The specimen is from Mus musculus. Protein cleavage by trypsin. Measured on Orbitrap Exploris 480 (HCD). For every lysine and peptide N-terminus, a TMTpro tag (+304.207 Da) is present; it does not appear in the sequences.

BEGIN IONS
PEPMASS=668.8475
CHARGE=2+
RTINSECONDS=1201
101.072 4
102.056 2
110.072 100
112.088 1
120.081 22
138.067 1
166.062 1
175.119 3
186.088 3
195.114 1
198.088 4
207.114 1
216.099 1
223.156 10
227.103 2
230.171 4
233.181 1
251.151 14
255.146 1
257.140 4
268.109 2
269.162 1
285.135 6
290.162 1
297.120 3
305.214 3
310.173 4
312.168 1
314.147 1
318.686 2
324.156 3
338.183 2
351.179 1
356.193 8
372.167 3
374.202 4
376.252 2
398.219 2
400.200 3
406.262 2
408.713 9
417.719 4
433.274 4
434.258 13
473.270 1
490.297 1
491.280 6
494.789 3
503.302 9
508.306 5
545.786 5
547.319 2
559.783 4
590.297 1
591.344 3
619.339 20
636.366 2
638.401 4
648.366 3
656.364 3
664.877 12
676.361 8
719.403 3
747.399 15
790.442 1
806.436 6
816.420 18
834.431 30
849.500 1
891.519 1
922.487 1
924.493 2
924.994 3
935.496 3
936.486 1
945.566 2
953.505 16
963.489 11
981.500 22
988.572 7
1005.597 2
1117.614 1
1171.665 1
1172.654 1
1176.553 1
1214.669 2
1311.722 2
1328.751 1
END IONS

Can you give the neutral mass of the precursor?
Subtract 1.00728 from the m/z and multiply the result by 2: 1335.680 Da.

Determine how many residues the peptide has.
The peptide is 9 residues long.

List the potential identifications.
EGQQSFHLS
Posterior probability: 99%
Runners-up: none in contention

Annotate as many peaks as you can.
{"356.193": "y3", "590.297": "y5", "434.258": "b1", "491.280": "b2", "619.339": "b3", "747.399": "b4", "834.431": "b5", "981.500": "b6", "559.783": "b7 2+", "338.183": "y3-H2O", "473.270": "b2-H2O", "816.420": "b5-H2O", "963.489": "b6-H2O", "406.262": "a1", "591.344": "a3", "719.403": "a4", "806.436": "a5", "953.505": "a6", "186.088": "internal GQ", "198.088": "internal QS-H2O", "216.099": "internal QS", "223.156": "internal HL-CO", "251.151": "internal HL", "257.140": "internal FH-CO", "285.135": "internal FH", "314.147": "internal GQQ", "372.167": "internal SFH", "398.219": "internal FHL", "101.072": "Imm-Q", "102.056": "Imm-E", "110.072": "Imm-H", "120.081": "Imm-F", "305.214": "intact tag"}
Further peaks fit a co-eluting peptide: AGGGEPPEPGGRPVLGPR (3+), giving y1 175.119, b2 433.274, b3 490.297, b4 547.319, y6 638.401, b5 676.361, y10 1005.597, y13 1328.751